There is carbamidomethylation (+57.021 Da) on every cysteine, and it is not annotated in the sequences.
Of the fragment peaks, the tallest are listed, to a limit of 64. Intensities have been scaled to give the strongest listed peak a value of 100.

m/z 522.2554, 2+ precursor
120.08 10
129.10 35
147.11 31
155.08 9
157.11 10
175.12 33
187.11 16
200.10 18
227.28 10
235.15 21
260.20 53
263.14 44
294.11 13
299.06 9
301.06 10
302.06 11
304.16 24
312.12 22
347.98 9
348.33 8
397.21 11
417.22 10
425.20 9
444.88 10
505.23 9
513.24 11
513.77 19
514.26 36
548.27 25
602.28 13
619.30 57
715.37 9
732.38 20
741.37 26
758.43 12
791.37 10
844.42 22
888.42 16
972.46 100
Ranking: none found
Measured neutral mass: 1042.496 Da

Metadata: Sample source (organism): Homo sapiens. Experimental condition: material: RNA pull-down eluate; treatment: bait: biotinylated antisense HILPS RNA (control). The digest was prepared with trypsin. Spectra were acquired by HCD fragmentation; the instrument was Q Exactive.